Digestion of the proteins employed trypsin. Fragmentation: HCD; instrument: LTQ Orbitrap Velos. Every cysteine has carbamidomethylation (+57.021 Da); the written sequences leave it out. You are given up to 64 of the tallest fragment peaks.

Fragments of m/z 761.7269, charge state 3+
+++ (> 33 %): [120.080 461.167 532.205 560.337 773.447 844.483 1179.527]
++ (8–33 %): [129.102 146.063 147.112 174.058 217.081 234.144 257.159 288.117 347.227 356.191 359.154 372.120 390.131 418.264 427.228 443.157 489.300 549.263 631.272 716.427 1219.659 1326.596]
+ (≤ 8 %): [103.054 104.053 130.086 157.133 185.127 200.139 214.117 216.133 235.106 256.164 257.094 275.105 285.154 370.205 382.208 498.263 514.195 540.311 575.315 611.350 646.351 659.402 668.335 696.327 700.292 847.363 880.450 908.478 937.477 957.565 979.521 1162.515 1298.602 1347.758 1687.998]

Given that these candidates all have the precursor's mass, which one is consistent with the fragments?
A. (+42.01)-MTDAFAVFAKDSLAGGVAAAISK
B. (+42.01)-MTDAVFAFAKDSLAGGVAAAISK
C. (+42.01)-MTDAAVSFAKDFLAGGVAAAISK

The answer is C, (+42.01)-MTDAAVSFAKDFLAGGVAAAISK. b and y ion matches: 16 for A, 16 for B and 21 for C.

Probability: 99%
Peak assignments:
147.112,y1+
234.144,y2+
347.227,y3+
418.264,y4+
489.300,y5+
560.337,y6+
659.402,y7+
716.427,y8+
773.447,y9+
844.483,y10+
957.565,y11+
1219.659,y13+
1347.758,y14+
174.058,b1+
275.105,b2+
390.131,b3+
461.167,b4+
532.205,b5+
631.272,b6+
1179.527,b11+
1326.596,b12+
129.102,y1-H2O+
130.086,y1-NH3+
216.133,y2-H2O+
257.094,b2-H2O+
372.120,b3-H2O+
443.157,b4-H2O+
514.195,b5-H2O+
700.292,b7-H2O+
847.363,b8-H2O+
146.063,a1+
1298.602,a12+
157.133,int LA-CO
185.127,int LA
200.139,int AK
214.117,int GGV
217.081,int TD
235.106,int SF
256.164,int AAI
285.154,int AGGV
288.117,int TDA
359.154,int TDAA
104.053,imm(M)
120.080,imm(F)